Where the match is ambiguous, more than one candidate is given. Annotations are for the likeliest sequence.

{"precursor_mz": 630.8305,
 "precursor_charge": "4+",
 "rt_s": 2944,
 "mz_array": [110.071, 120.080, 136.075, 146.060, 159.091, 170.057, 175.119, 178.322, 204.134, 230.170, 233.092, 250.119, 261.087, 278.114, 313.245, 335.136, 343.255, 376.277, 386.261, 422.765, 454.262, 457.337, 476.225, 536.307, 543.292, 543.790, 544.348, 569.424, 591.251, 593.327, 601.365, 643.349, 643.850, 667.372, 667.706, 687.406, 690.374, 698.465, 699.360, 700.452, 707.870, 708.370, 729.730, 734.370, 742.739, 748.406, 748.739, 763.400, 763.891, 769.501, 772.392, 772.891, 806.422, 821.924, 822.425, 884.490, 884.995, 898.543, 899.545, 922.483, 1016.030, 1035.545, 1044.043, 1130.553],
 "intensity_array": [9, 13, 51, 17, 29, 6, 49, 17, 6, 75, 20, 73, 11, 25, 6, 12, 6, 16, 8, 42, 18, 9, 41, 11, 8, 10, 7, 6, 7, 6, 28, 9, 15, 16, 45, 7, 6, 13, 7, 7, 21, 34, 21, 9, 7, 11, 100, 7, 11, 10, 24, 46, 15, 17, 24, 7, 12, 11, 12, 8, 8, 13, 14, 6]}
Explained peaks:
175.119  y1
476.225  y3
591.251  y4
543.292  y6++
643.349  y8++
707.870  y9++
772.392  y10++
821.924  y11++
667.372  y12+++
748.406  y14+++
278.114  b2
335.136  b3
699.360  y9-NH3++
261.087  b2-NH3
250.119  a2
601.365  internal GWK[TMT6plex]
110.071  H immonium
136.075  Y immonium
159.091  W immonium
230.170  cleaved tag
543.790  y6++ iso1
708.370  y9++ iso1
822.425  y11++ iso1
Likeliest peptide: NYGWK[TMT6plex]VEETVK[TMT6plex]HDWDR (near certain, 99%)
PTMs: a TMT 6/10/11-plex tag on K5 and a TMT 6/10/11-plex tag on K11 | Monoisotopic mass: 2519.2963 Da | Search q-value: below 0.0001 | Source protein: Thioredoxin reductase 1, cytoplasmic (TXNRD1, Q16881) | Location: 235-250 | Order taken from the database: N1-Y2, T9-V10, K11-H12, W14-D15

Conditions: Taxonomy: Homo sapiens. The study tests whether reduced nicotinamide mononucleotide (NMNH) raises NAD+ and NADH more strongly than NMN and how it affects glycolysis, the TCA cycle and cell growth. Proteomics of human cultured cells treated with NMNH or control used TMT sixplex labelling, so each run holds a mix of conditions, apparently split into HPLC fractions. Sample conditions: material: cultured cells. Cleavage enzyme: trypsin. Setup: Orbitrap Fusion Lumos, HCD.